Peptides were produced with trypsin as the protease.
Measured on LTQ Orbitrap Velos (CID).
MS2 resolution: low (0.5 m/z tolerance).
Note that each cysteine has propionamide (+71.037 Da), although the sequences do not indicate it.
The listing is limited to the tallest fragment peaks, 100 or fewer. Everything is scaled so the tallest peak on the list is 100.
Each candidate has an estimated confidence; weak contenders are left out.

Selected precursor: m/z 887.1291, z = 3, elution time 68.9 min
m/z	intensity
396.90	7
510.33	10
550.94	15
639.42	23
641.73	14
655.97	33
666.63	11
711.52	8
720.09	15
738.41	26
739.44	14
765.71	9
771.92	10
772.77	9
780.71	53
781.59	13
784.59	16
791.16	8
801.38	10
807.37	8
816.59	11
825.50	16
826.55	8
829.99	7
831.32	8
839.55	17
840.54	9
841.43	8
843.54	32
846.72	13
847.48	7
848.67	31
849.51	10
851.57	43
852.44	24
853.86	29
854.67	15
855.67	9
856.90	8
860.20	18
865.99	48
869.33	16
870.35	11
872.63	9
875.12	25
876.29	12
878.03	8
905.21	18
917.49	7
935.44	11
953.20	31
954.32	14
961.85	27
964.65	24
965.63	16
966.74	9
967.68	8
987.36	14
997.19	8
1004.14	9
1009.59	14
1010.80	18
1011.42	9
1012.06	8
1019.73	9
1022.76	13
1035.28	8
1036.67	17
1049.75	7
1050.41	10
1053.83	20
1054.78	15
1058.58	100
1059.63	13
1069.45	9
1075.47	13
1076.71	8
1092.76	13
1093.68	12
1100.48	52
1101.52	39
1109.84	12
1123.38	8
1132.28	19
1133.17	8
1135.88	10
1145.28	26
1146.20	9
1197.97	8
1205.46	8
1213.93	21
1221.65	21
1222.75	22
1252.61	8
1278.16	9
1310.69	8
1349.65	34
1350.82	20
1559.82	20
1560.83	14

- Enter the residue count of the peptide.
  Residue count: 22.

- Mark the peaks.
  510.33 y_4, 550.94 b_9^2, 639.42 y_5, 655.97 b_11^2, 720.09 b_12^2, 738.41 y_6, 739.44 y_6+i, 780.71 y_13^2, 784.59 b_13^2, 807.37 b_7-18, 825.50 b_7, 826.55 b_7+i, 839.55 b_14-18^2, 848.67 b_14^2, 851.57 y_7, 852.44 y_7+i, 853.86 y_14^2, 905.21 b_15^2, 935.44 b_8-18, 961.85 b_16^2, 964.65 y_8, 965.63 y_8+i, 1075.47 b_18^2 or y_9-17, 1092.76 y_9, 1100.48 b_9, 1101.52 b_9+i, 1132.28 b_19^2, 1213.93 b_20^2, 1221.65 y_10, 1310.69 b_11, 1349.65 y_11, 1350.82 y_11+i, 1559.82 y_13, 1560.83 y_13+i

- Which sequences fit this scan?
  LPDRDDIQM(ox)PIQEQLIVELYSK, probability 0.99